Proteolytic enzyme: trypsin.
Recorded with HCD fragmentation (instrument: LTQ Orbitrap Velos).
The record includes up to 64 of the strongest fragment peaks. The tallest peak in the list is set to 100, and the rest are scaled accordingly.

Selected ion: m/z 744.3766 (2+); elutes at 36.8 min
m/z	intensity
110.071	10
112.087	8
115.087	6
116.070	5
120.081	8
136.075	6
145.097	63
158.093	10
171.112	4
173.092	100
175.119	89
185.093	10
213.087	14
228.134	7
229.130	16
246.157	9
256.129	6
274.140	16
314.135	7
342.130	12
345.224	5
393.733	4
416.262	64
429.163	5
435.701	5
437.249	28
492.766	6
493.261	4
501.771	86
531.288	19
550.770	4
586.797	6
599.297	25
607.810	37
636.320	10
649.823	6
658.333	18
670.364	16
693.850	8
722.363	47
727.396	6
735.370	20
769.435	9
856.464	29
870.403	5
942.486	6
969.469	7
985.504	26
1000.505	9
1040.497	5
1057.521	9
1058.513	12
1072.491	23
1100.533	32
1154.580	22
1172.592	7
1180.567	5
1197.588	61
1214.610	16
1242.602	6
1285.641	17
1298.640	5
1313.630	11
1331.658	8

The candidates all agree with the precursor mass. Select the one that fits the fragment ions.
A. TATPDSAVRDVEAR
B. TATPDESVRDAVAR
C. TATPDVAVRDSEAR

The answer is B, TATPDESVRDAVAR. b and y ions with a match: 11 for A, 17 for B and 11 for C.

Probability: 0.99
Peak identities: 112.09 -> imm R-NH3; 145.10 -> a2; 158.09 -> y1-NH3; 171.11 -> int. AV; 173.09 -> b2; 175.12 -> y1; 185.09 -> int. PD-CO; 213.09 -> int. PD; 229.13 -> y2-NH3; 246.16 -> y2; 256.13 -> b3-H2O; 274.14 -> b3; 314.14 -> int. TPD; 342.13 -> int. PDE; 345.22 -> y3; 393.73 -> y7 2+; 416.26 -> y4; 429.16 -> int. PDES; 437.25 -> y8 2+; 492.77 -> y9-H2O 2+; 493.26 -> y9-NH3 2+; 501.77 -> y9 2+; 531.29 -> y5; 550.77 -> y10-NH3 2+; 599.30 -> y11-NH3 2+; 607.81 -> y11 2+; 649.82 -> y12-NH3 2+; 658.33 -> y12 2+; 670.36 -> y6-NH3; 693.85 -> y13 2+; 735.37 -> precursor-H2O 2+; 769.44 -> y7-NH3; 856.46 -> y8-NH3; 985.50 -> y9-NH3; 1072.49 -> b10; 1100.53 -> y10-NH3; 1197.59 -> y11-NH3; 1214.61 -> y11; 1242.60 -> b12; 1285.64 -> a13; 1298.64 -> y12-NH3; 1313.63 -> b13